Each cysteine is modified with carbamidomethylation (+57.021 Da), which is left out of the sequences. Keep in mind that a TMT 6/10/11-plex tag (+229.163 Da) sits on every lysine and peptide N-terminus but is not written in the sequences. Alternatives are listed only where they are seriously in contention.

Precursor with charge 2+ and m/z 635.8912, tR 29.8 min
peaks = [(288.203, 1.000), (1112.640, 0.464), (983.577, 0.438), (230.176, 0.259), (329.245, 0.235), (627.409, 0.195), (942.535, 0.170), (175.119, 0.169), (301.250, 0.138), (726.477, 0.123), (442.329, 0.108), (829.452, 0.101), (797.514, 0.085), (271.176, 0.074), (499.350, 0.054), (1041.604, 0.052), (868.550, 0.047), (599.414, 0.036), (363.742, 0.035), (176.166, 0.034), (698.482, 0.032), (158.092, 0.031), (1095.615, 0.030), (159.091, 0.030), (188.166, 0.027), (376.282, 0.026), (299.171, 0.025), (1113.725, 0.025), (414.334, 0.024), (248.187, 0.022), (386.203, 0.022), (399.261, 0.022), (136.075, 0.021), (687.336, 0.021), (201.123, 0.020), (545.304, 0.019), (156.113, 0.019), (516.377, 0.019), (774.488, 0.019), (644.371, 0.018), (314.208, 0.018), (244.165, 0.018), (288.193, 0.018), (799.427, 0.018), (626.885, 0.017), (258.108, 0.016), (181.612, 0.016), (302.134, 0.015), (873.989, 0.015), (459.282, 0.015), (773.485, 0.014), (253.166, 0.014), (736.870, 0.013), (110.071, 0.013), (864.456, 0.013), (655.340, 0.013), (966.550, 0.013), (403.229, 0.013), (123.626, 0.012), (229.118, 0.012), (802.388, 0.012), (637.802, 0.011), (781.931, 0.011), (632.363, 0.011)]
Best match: VIGQVAADLR (99%)
Cleavages seen: 9 of 9; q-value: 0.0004; Source protein: Large ribosomal subunit protein uL6 (rplF, P0AG57); Species: Escherichia coli; Neutral mass: 1269.768 Da; Peptide ends: one end was not made by the enzyme; Residues whose order the peaks leave open: none
Peak identities: [(175.119, "y1"), (288.203, "y2"), (403.229, "y3"), (545.304, "y5"), (644.371, "y6"), (829.452, "y8"), (942.535, "y9"), (329.245, "b1"), (442.329, "b2"), (499.350, "b3"), (627.409, "b4"), (726.477, "b5"), (797.514, "b6"), (868.550, "b7"), (983.577, "b8"), (158.092, "y1-17"), (271.176, "y2-17"), (386.203, "y3-17"), (966.550, "b8-17"), (301.250, "a1"), (414.334, "a2"), (599.414, "a4"), (698.482, "a5"), (626.885, "parent-18^2"), (201.123, "DL-28 internal"), (229.118, "DL internal"), (258.108, "AAD internal"), (299.171, "IGQ internal")]

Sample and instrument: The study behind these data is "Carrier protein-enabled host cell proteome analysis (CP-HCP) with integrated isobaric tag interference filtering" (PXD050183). The analysed material came from Escherichia coli. Sample conditions: strain: DH5-alpha; material: cell lysate digest; medium: LB broth. Cleaved with trypsin. The instrument was Orbitrap Fusion, and the fragmentation method was HCD.